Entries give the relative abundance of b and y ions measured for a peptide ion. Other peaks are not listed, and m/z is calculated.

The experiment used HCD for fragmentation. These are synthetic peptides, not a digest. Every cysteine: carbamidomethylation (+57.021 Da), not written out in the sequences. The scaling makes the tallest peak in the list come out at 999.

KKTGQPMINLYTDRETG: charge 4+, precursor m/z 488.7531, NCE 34
129.102 255 b2^2+
177.087 46 y2
208.137 5 b4^2+
257.197 24 b2
272.166 4 b5^2+
289.132 3 y5^2+
320.692 45 b6^2+
339.656 39 y6^2+
358.245 9 b3
386.213 221 b7^2+
421.188 25 y7^2+
442.755 181 b8^2+
462.231 180 y4
499.776 432 b9^2+
543.325 128 b5
556.318 175 b10^2+
577.258 237 y5
637.850 13 b11^2+
640.378 16 b6
678.305 999 y6
771.418 53 b7
841.369 192 y7
884.502 42 b8
954.453 11 y8
998.545 53 b9

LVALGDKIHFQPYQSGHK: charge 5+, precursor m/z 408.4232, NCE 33
147.113 401 y1
213.160 222 b2
284.172 127 y2
284.197 38 b3
408.236 999 b11^3+
428.225 481 y4
547.943 77 y14^3+
556.284 268 y5
585.637 40 y15^3+
585.646 40 b16^3+
609.316 52 y16^3+
614.797 101 y10^2+
719.347 239 y6
816.400 594 y7
821.410 89 y14^2+
944.458 56 y8

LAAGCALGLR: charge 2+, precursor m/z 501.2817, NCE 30
175.119 107 y1
185.128 712 b2
256.166 125 b3
313.187 250 b4
345.224 190 y3
373.703 36 y7^2+
409.221 69 y8^2+
444.740 69 y9^2+
458.309 150 y4
473.218 86 b5
529.346 244 y5
689.376 141 y6
746.398 574 y7
817.435 999 y8
888.472 351 y9

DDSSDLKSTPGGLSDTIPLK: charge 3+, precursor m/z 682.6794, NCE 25
147.113 91 y1
231.061 333 b2
318.093 77 b3
357.250 484 y3
387.224 29 y7^2+
443.766 38 y8^2+
470.334 33 y4
520.152 40 b5
549.314 999 y11^2+
571.381 133 y5
580.757 136 b12^2+
633.236 39 b6
637.299 83 b13^2+
680.815 48 b14^2+
686.408 254 y6
707.401 160 y14^2+
763.943 80 y15^2+
773.440 690 y7
821.457 148 y16^2+
845.394 39 b17^2+
864.973 276 y17^2+
886.524 57 y8
908.489 365 y18^2+
943.546 97 y9
949.411 310 b9
1000.567 158 y10
1097.620 199 y11
1160.507 169 b12

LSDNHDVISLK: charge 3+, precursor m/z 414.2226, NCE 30
147.113 470 y1
201.123 104 b2
260.197 124 y2
347.229 169 y3
406.237 155 y7^2+
460.313 68 y4
463.259 201 y8^2+
520.772 153 y9^2+
559.381 57 y5
564.288 999 y10^2+
674.408 133 y6
781.348 132 b7
811.467 47 y7
925.510 26 y8

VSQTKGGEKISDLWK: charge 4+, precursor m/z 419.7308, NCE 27
147.113 67 y1
187.108 30 b2
324.671 3 y5^2+
333.192 50 y2
381.213 18 y6^2+
416.214 2 b4
420.903 4 y11^3+
445.261 20 y7^2+
446.276 61 y3
448.577 6 b13^3+
454.586 17 y12^3+
497.272 37 y13^3+
509.782 3 y8^2+
510.603 3 b14^3+
526.282 999 y14^3+
538.293 6 y9^2+
561.303 30 y4
566.803 100 y10^2+
601.330 38 b6
615.820 6 b12^2+
630.851 47 y11^2+
648.335 182 y5
658.352 4 b7
672.362 15 b13^2+
681.375 219 y12^2+
745.404 7 y13^2+
761.419 73 y6
889.514 5 y7
1075.578 1 y9
1132.600 11 y10

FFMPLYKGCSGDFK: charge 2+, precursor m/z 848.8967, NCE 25
147.113 113 y1
294.181 338 y2
295.144 583 b2
409.208 30 y3
426.185 74 b3
523.237 28 b4
636.308 999 y11^2+
701.828 483 y12^2+
770.314 221 y7
775.363 51 y13^2+
799.385 91 b6
898.409 103 y8
1061.472 127 y9
1271.609 530 y11
1402.649 64 y12
1403.612 228 b12